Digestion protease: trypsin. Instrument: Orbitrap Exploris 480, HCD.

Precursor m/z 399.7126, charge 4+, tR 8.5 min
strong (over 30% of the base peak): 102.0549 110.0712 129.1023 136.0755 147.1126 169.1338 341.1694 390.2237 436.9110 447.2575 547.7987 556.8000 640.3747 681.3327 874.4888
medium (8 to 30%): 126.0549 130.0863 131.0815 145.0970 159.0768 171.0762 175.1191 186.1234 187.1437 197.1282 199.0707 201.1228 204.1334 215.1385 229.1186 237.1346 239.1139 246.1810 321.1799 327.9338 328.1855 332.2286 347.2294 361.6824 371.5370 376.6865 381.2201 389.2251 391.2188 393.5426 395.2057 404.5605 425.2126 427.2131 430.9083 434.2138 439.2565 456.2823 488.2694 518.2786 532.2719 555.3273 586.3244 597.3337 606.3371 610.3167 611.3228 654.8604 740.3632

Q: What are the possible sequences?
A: ESAPVHTPHGTVHVK
Conf.: confident, 99%
Other possibilities: n/a

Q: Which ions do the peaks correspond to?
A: 436.9110 y12+++; 129.1023 y1-H2O+; 110.0712 immonium H; 102.0549 a1+; 147.1126 y1+; 874.4888 y8+; 556.8000 y10++; 547.7987 y10-H2O++; 640.3747 y6+; 371.5370 y10+++; 327.9338 y12++++; 130.0863 y1-NH3+; 328.1855 y12++++ 13C; 389.2251 y7++; 654.8604 y12++; 606.3371 y11++; 395.2057 precursor-H2O++++; 246.1810 y2+; 199.0707 b2-H2O+; 597.3337 y11-H2O++; 488.2694 y9++; 361.6824 b7++; 404.5605 y11+++
Likely interfering peptide: KVEVEYDGKK (3+, m/z 398.88): 332.2286 y3+; 447.2575 y4+; 456.2823 b4+; 610.3167 y5+